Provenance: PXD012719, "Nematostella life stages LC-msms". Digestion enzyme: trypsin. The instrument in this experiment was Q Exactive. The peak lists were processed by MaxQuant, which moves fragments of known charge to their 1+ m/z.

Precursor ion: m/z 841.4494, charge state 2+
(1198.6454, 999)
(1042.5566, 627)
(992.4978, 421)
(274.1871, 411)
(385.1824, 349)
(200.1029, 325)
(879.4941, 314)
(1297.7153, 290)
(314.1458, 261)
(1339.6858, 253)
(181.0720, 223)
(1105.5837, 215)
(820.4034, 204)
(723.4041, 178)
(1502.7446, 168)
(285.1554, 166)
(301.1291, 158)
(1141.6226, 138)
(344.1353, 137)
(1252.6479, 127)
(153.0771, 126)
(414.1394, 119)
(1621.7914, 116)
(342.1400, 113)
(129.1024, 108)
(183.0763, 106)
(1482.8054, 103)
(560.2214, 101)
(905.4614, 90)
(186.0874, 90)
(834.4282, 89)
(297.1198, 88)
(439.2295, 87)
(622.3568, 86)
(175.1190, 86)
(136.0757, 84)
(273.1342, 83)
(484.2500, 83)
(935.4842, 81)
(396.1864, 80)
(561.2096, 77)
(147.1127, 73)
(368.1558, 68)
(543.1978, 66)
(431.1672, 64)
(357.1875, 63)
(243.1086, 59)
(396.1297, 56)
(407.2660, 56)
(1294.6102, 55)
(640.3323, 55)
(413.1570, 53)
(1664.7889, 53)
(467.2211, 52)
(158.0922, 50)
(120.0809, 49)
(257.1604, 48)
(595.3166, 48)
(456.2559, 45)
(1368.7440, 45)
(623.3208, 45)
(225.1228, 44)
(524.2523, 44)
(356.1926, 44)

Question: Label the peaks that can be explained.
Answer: 1198.6454 -> y11+ | 1042.5566 -> y9+ | 385.1824 -> b4+ | 200.1029 -> b2+ | 879.4941 -> y8+ | 1297.7153 -> y12+ | 314.1458 -> b3+ | 723.4041 -> y6+ | 285.1554 -> internal NAV | 1141.6226 -> y10+ | 129.1024 -> y1-H2O+ | 183.0763 -> b2-NH3+ | 1482.8054 -> y14+ | 186.0874 -> internal NA | 297.1198 -> b3-NH3+ | 622.3568 -> y5+ | 136.0757 -> imm. Y | 484.2500 -> b5+ | 147.1127 -> y1+ | 368.1558 -> b4-NH3+ | 357.1875 -> a4+ | 243.1086 -> internal QN | 407.2660 -> y3+ | 467.2211 -> b5-NH3+ | 158.0922 -> internal NA-CO | 120.0809 -> imm. F | 456.2559 -> a5+ | 1368.7440 -> y13+ | 623.3208 -> b7-NH3+

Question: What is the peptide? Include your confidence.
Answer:
#1 AQNAVGVYGVTSQFIK, 99%

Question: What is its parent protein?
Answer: UPF0587 protein v1g245604 (v1g245604, A7SJ66), residues 143 to 158.

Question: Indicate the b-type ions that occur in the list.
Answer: b2, b3, b4 and b5.